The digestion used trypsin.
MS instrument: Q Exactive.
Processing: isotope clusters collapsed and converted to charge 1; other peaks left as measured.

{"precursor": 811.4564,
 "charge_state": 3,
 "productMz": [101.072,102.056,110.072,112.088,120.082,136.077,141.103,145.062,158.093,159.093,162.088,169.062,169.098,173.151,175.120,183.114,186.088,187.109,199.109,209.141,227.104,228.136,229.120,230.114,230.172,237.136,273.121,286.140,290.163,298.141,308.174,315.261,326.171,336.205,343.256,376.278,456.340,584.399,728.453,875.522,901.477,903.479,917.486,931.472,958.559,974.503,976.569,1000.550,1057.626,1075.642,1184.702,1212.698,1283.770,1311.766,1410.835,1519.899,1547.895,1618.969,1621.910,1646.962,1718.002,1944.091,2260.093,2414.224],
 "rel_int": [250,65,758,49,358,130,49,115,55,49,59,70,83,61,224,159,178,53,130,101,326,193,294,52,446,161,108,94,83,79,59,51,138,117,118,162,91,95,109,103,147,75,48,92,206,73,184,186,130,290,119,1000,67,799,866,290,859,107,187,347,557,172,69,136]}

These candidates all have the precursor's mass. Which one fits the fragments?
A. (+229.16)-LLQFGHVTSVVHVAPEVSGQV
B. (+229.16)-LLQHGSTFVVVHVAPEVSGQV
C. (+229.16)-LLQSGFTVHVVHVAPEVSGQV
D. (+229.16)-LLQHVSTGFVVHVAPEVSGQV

Answer: C
b and y ions with a match: 10 for A, 10 for B, 14 for C and 10 for D.

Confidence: 0.99
Explained peaks: immonium Q at 101.072; immonium E at 102.056; immonium H at 110.072; immonium F at 120.082; internal AP-CO at 141.103; internal SG at 145.062; internal GQ-CO at 158.093; internal AP at 169.098; internal GQ at 186.088; internal VS at 187.109; internal PE-CO at 199.109; internal VH-CO at 209.141; internal PE at 227.104; y2-H2O at 228.136; y2-NH3 at 229.120; intact tag at 230.172; internal VH at 237.136; internal QSG at 273.121; y3-NH3 at 286.140; internal APE at 298.141; internal HVA at 308.174; a1 at 315.261; internal PEV at 326.171; internal VHV at 336.205; b1 at 343.256; b2 at 456.340; b3 at 584.399; b5 at 728.453; b6 at 875.522; b7-H2O at 958.559; b7 at 976.569; b8-H2O at 1057.626; b8 at 1075.642; a9 at 1184.702; b9 at 1212.698; a10 at 1283.770; b10 at 1311.766; b11 at 1410.835; a12 at 1519.899; b12 at 1547.895; a13 at 1618.969; b13 at 1646.962; b14 at 1718.002; b16 at 1944.091